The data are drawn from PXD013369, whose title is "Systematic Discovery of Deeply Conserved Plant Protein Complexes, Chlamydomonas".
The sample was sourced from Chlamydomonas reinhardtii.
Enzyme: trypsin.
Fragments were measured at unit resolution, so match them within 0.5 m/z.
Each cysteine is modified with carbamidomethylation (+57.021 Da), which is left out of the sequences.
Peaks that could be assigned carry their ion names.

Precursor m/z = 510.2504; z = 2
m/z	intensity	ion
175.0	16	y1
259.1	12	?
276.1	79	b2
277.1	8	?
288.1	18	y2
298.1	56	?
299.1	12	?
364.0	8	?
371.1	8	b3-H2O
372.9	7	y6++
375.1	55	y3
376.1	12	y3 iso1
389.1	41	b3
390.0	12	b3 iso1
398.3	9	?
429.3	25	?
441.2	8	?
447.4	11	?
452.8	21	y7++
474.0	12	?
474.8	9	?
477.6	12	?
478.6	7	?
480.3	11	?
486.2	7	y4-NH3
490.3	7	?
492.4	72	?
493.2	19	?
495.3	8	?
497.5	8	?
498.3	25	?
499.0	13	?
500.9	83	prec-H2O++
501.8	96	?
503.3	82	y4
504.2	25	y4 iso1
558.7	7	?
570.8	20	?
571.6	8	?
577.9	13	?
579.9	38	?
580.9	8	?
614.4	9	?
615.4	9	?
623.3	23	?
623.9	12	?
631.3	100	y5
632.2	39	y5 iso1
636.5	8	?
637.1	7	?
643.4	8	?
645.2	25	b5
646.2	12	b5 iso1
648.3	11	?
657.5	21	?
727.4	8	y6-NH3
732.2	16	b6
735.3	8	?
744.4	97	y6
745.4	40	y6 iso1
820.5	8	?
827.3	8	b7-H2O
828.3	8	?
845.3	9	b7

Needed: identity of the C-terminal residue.
Arginine, symbol R.

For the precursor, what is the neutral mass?
It is 1018.486 Da, since (m/z − 1.00728) × 2 gives that value.

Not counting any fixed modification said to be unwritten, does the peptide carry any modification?
None.

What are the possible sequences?
DCLQQSLR (confident, 99%)

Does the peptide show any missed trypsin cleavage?
No, none.

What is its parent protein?
Uncharacterized protein (CHLRE_06g275650v5, A8HVA6), residues 264 to 271.

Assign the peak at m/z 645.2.
You are looking at b5 at m/z 645.2, which corresponds to the first 5 residues (DCLQQ), charge 1+.